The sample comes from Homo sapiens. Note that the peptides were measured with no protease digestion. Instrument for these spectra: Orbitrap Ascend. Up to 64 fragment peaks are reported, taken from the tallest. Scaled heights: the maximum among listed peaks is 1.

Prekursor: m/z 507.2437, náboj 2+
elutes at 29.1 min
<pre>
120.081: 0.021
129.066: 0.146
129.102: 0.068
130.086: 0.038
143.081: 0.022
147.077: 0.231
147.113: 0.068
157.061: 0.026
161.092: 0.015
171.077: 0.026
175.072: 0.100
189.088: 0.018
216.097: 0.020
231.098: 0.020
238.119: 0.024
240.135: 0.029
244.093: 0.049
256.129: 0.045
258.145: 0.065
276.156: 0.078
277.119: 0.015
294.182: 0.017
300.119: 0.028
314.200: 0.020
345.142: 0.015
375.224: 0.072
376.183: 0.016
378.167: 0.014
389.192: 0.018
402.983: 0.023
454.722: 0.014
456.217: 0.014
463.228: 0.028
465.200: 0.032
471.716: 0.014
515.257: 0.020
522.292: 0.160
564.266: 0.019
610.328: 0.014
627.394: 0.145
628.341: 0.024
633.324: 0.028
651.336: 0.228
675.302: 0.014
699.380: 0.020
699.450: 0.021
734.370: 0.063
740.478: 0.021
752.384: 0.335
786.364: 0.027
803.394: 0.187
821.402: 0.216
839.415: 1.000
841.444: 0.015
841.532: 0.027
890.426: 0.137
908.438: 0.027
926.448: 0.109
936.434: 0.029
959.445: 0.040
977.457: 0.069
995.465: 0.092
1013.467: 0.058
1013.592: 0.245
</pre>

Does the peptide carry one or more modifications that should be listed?
The answer is no.

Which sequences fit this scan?
SSSTEFVEK
Probability correct: 99%

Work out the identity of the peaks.
120.08: imm(F), 129.10: y1-H2O, 130.09: y1-NH3, 147.08: a2, 147.11: y1, 157.06: b2-H2O, 161.09: internal ST-CO, 171.08: internal ST-H2O, 175.07: b2, 189.09: internal ST, 231.10: internal TE, 244.09: b3-H2O, 258.15: y2-H2O, 276.16: y2, 277.12: internal EF, 345.14: b4-H2O, 375.22: y3, 378.17: internal TEF, 454.72: y8-H2O++, 465.20: internal STEF, 522.29: y4, 633.32: y5-H2O, 651.34: y5, 734.37: y6-H2O, 752.38: y6, 821.40: y7-H2O, 839.42: y7, 908.44: y8-H2O, 926.45: y8

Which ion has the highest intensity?
The peak at m/z 839.415 belongs to y7, i.e. the last 7 residues (STEFVEK), charge 1+.

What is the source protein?
Sorting nexin-2 (SNX2, O60749), residues 226 to 234.